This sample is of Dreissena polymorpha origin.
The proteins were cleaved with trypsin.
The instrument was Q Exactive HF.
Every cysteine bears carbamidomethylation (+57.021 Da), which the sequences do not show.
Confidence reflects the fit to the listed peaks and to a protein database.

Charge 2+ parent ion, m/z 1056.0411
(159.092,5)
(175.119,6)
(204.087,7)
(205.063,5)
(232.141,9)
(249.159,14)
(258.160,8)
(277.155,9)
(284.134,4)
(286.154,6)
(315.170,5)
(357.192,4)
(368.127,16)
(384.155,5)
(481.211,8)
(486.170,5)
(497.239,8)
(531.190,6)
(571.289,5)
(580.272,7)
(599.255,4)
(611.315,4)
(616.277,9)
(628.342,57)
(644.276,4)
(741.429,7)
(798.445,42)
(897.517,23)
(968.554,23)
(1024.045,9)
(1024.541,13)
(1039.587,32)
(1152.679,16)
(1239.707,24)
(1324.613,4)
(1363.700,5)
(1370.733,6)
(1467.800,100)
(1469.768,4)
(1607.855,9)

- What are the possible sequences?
  1) LYYGM(+15.99)PMSLAAVGLPGLEGR (99%)

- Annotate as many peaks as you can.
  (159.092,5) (n/a)
(175.119,6) (y(1))
(204.087,7) (n/a)
(205.063,5) (int GM(+15.99))
(232.141,9) (y(2))
(249.159,14) (a(2))
(258.160,8) (n/a)
(277.155,9) (b(2))
(284.134,4) (n/a)
(286.154,6) (n/a)
(315.170,5) (n/a)
(357.192,4) (n/a)
(368.127,16) (int YGM(+15.99))
(384.155,5) (int YYG)
(481.211,8) (n/a)
(486.170,5) (n/a)
(497.239,8) (b(4))
(531.190,6) (int YYGM(+15.99))
(571.289,5) (int PMSLAA)
(580.272,7) (n/a)
(599.255,4) (n/a)
(611.315,4) (y(6)-NH3)
(616.277,9) (a(5))
(628.342,57) (y(6))
(644.276,4) (b(5))
(741.429,7) (y(7))
(798.445,42) (y(8))
(897.517,23) (y(9))
(968.554,23) (y(10))
(1024.045,9) (precursor-CH4SO²⁺)
(1024.541,13) (precursor-CH4SO²⁺ M+1)
(1039.587,32) (y(11))
(1152.679,16) (y(12))
(1239.707,24) (y(13))
(1324.613,4) (n/a)
(1363.700,5) (n/a)
(1370.733,6) (n/a)
(1467.800,100) (y(15))
(1469.768,4) (n/a)
(1607.855,9) (y(17)-CH4SO)